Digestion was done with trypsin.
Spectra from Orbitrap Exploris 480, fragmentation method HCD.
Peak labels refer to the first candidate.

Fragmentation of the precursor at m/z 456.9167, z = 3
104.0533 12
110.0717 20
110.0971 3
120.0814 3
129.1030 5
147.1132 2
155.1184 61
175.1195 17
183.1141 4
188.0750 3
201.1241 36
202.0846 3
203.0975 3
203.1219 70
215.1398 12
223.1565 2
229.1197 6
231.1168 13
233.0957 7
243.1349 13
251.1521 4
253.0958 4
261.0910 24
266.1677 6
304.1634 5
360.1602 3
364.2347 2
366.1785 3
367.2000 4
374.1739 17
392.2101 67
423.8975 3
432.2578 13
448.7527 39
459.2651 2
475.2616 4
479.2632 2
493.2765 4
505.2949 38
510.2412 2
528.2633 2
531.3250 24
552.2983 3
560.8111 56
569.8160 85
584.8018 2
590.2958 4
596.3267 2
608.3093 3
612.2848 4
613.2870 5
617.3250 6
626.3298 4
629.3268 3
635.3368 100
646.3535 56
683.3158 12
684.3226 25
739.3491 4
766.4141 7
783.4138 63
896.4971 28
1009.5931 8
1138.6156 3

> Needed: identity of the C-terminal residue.
Arginine [R].

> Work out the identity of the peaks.
635.3368 is y10 2+; 569.8160 is y9 2+; 203.1219 is a2; 392.2101 is y6 2+; 783.4138 is y6; 560.8111 is y9-H2O 2+; 646.3535 is y5; 448.7527 is y7 2+; 505.2949 is y8 2+; 896.4971 is y7; 531.3250 is y4; 261.0910 is internal ME; 110.0717 is imm(H); 374.1739 is internal MEL; 175.1195 is y1; 231.1168 is b2; 432.2578 is y3; 243.1349 is internal EL; 215.1398 is internal EL-CO; 104.0533 is imm(M); 233.0957 is internal ME-CO; 266.1677 is y4 2+; 304.1634 is y2; 626.3298 is y10-H2O 2+; 253.0958 is internal HD; 251.1521 is internal LH; 493.2765 is internal ELLH; 360.1602 is b3; 629.3268 is y5-NH3; 366.1785 is internal LHD; 1138.6156 is y9; 479.2632 is internal LLHD; 364.2347 is internal LLH; 223.1565 is internal LH-CO

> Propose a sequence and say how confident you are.
VMELLHDVKER
Probability: 0.99

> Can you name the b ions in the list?
b2 and b3.